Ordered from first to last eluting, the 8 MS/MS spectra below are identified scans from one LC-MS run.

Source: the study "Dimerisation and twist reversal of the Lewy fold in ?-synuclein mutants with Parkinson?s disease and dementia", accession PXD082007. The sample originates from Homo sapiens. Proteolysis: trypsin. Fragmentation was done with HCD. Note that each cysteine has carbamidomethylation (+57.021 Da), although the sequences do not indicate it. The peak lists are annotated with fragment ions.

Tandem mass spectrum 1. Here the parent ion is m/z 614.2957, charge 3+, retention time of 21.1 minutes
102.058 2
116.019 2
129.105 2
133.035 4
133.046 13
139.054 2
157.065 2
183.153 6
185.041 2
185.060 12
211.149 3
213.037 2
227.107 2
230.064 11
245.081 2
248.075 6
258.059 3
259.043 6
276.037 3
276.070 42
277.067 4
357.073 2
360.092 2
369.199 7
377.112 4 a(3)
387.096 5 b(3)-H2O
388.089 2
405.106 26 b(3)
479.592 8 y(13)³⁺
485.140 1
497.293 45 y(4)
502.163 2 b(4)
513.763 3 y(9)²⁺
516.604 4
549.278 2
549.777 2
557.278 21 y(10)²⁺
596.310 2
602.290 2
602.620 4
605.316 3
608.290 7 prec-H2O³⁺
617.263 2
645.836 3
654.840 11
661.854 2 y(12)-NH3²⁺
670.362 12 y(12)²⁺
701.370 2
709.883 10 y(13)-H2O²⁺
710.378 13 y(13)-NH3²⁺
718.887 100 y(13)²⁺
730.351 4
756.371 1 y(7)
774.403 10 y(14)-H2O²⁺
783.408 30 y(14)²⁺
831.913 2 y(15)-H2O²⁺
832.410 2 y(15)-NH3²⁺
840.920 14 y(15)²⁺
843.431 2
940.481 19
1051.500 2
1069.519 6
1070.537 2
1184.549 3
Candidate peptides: {"CDEPILSNRSGDHRGK": "99%"}
Error: +0.4 ppm
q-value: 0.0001
Species: Homo sapiens

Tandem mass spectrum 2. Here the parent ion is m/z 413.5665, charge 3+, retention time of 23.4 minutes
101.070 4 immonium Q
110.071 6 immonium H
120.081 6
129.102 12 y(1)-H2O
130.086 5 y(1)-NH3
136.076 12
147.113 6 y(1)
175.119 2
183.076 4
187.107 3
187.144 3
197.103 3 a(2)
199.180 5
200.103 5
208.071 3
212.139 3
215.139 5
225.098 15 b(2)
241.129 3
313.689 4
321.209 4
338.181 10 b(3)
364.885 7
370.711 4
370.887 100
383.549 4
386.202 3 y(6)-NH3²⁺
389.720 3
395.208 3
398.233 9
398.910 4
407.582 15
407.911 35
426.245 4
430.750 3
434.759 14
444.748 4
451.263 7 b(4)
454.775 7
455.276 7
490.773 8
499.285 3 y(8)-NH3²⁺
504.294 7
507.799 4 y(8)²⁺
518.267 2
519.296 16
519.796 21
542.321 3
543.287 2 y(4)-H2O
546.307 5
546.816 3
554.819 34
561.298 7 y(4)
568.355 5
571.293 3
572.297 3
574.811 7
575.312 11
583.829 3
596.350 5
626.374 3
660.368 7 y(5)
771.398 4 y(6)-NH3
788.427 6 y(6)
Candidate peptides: {"SHLIQVEREK": "99%"}
Error: -0.2 ppm
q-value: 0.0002
Species: Homo sapiens

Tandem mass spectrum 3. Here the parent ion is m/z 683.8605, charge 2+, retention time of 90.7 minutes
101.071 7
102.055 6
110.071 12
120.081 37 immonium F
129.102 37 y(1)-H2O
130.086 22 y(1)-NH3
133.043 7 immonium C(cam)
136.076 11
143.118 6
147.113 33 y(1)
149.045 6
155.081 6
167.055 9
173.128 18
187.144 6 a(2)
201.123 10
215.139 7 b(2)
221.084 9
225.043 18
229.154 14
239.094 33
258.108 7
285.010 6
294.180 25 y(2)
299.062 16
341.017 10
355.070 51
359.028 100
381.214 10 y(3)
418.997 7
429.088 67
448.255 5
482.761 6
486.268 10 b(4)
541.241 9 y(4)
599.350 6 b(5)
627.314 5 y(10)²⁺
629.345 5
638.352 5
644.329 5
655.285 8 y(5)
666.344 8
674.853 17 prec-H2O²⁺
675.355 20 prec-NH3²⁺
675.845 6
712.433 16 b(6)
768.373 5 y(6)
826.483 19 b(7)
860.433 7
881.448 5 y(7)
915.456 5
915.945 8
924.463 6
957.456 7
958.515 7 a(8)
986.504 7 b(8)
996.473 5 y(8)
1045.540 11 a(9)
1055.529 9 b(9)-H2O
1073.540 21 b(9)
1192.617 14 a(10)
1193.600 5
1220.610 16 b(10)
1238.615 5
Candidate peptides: {"LTRDLLNCSFK": "99%"}
Error: -0.7 ppm
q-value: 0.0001
Species: Homo sapiens

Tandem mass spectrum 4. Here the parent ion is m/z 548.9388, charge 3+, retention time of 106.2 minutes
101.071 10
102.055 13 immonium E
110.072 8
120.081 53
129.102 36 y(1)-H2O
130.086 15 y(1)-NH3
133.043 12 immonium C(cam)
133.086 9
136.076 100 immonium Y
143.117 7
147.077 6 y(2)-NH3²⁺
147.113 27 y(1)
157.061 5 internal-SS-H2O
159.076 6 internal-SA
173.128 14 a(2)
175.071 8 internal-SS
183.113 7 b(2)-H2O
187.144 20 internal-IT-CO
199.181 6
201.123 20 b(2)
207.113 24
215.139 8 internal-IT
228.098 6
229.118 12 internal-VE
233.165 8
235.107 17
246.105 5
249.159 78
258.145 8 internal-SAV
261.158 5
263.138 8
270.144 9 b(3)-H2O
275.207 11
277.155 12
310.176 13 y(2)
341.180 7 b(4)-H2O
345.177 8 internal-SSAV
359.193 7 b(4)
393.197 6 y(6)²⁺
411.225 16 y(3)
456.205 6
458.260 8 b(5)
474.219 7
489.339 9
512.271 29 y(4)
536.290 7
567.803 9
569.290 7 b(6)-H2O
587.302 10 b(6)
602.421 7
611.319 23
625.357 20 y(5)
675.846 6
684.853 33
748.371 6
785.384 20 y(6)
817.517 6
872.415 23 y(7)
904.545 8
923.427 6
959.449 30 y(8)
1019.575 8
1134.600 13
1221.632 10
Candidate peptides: {"LSSAVEVSSCITTYK": "90%"}
Error: -7.9 ppm
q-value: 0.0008
Species: Homo sapiens
Likely also present: YIFSDDSSQLTIKK/3 at m/z 548.96, with y(2) 275.207, b(2) 277.155, y(4) 489.339, y(5) 602.421, y(7) 817.517, y(8) 904.545, y(9) 1019.575, y(10) 1134.600, y(11) 1221.632

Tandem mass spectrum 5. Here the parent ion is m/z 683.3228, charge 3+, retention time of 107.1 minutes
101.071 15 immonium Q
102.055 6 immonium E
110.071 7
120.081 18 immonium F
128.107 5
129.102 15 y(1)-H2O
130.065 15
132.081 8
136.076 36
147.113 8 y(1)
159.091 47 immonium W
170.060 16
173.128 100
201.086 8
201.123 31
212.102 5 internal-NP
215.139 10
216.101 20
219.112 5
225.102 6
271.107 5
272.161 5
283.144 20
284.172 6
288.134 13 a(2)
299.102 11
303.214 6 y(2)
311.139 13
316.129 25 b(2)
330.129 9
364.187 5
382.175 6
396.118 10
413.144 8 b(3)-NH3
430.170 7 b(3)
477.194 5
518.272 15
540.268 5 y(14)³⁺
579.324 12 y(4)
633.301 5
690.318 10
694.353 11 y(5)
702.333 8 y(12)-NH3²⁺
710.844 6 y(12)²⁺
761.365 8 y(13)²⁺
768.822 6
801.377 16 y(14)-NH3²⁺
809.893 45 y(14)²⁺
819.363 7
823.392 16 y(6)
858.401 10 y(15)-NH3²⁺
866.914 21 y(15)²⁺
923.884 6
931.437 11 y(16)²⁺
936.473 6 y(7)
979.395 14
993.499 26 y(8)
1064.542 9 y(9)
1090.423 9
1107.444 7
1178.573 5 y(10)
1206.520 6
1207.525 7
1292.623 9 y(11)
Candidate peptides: {"WENPTQNNAGLEDFERK": "99%"}
Error: +3.4 ppm
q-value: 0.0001
Species: Homo sapiens

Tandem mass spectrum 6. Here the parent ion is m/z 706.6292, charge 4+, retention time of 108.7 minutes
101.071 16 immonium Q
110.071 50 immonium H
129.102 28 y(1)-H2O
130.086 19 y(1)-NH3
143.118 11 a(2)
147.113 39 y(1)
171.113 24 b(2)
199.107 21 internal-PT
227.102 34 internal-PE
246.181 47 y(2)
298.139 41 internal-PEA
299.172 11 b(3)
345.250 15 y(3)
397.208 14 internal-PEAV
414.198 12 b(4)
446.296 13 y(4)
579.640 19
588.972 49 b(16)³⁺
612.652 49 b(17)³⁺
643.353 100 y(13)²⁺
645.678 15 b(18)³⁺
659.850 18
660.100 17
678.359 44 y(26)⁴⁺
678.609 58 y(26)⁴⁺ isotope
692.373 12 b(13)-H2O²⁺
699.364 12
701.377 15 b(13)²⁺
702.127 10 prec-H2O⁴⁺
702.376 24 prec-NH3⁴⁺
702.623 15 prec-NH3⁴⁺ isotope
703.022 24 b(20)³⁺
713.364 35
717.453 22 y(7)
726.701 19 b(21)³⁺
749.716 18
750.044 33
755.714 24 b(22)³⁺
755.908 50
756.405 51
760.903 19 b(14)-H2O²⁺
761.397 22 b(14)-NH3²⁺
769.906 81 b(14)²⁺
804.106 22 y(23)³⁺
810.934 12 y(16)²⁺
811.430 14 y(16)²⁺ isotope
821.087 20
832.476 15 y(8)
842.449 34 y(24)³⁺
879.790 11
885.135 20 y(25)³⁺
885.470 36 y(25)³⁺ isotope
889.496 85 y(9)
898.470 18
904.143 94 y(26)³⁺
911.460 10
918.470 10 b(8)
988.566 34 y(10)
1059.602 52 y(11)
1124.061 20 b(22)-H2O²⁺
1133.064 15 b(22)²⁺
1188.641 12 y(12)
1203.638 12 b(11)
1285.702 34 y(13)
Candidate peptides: {"IGQDYKGRVSVPTHPEAVGDASLTVVK": "99%"}
Error: -1.8 ppm
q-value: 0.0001
Species: Homo sapiens

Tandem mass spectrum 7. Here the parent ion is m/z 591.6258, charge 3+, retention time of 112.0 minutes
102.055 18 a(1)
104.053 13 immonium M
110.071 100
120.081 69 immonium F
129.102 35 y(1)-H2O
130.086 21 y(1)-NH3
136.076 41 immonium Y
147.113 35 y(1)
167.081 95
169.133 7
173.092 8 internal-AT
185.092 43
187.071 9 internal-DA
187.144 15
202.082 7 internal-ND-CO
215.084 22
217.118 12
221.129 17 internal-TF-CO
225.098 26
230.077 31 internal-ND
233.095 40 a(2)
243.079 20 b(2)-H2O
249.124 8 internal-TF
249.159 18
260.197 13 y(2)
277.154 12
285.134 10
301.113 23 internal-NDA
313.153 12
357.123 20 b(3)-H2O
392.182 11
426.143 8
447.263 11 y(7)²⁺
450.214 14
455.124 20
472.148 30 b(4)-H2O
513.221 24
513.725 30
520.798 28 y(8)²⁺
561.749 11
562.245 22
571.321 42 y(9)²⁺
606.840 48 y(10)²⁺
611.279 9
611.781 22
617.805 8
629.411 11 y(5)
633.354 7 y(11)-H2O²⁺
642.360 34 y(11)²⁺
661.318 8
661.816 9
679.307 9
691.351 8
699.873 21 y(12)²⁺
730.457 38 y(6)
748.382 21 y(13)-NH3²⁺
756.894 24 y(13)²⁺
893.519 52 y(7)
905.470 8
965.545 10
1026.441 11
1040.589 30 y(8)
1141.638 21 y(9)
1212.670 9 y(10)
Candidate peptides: {"EMNDAATFYTNRVLK": "99%"}
Error: -0.4 ppm
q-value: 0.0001
Species: Homo sapiens

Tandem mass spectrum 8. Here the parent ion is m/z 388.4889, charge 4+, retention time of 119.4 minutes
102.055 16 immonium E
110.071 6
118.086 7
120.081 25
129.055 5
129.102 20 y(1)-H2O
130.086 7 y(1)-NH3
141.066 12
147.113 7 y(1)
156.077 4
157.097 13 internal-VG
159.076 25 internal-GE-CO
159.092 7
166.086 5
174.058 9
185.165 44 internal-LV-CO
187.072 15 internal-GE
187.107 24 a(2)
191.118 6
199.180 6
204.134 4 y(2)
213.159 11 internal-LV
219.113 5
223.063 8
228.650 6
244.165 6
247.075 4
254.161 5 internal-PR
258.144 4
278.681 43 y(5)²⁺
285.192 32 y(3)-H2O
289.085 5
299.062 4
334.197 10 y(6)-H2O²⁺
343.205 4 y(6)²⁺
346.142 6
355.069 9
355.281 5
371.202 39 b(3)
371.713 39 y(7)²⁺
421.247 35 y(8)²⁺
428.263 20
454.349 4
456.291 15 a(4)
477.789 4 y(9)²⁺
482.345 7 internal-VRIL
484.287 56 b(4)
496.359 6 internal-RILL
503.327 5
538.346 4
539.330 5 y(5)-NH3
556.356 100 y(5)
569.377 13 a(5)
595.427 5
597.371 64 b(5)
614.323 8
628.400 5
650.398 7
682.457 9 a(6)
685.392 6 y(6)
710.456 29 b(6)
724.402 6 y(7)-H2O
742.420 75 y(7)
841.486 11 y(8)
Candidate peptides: {"DVRILLVGEPRVGK": "99%"}
Error: -2.5 ppm
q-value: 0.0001
Species: Homo sapiens